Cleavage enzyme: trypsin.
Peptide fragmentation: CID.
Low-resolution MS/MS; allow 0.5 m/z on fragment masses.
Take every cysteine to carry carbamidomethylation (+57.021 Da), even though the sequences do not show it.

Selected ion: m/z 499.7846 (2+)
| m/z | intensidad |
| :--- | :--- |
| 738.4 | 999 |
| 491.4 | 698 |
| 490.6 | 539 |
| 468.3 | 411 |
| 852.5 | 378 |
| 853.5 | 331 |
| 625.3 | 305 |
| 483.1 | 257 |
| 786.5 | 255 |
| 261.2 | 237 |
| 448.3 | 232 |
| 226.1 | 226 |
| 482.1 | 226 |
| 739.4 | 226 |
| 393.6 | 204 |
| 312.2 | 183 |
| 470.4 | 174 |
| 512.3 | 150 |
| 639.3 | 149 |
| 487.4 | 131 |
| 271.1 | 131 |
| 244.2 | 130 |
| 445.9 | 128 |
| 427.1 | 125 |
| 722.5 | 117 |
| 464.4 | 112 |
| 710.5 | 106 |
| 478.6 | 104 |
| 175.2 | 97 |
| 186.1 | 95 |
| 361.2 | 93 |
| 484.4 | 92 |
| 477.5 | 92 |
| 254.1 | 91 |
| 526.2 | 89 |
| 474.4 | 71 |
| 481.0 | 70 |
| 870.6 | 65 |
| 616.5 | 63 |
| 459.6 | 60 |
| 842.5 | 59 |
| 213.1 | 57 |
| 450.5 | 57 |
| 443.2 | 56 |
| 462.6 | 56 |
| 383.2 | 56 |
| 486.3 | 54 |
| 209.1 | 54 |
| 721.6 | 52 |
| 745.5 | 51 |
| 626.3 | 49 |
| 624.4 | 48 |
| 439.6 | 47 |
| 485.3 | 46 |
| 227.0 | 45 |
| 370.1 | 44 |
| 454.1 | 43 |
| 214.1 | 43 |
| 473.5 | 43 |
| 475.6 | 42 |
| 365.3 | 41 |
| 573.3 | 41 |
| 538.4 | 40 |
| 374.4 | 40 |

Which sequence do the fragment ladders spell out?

Precursor (2+) at m/z 499.7846: neutral mass 997.555 Da.

In the y series, reading runs from the C-terminus and begins at water plus a proton (19.018):
y2 261.2: +242.2 = a gap (could be E + L/I, or K/Q + N, in either order)
y3 374.4: +113.2 = L/I
y4 487.4: +113.0 = L/I
y5 616.5: +129.1 = E
y6 745.5: +129.0 = E
y7 842.5: +97.0 = P
What is left from the last y ion to MH+: 156.1 = R

Beginning at a proton (1.007), read the b ions from the N-terminus:
b2 254.1: +253.1 = a gap (could be P + R, in either order)
b3 383.2: +129.1 = E
b4 512.3: +129.1 = E
b5 625.3: +113.0 = L/I
b6 738.4: +113.1 = L/I
b7 852.5: +114.1 = N
From the end of the b ladder to the whole peptide (MH+, less water): 128.1 = K/Q

Result: RPEELINK, 997.556 Da (calculated). The ladders do not distinguish L from I or K from Q.

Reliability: 99%
Fragment assignments: 261.2 [y2]; 374.4 [y3]; 487.4 [y4]; 616.5 [y5]; 745.5 [y6]; 842.5 [y7]; 254.1 [b2]; 383.2 [b3]; 512.3 [b4]; 625.3 [b5]; 738.4 [b6]; 852.5 [b7]; 365.3 [b3-H2O]; 710.5 [a6]; 244.2 [y2-NH3 or y4(2+)]; 490.6 [precursor-H2O(2+)]; 626.3 [b5 isotope]; 739.4 [b6 isotope]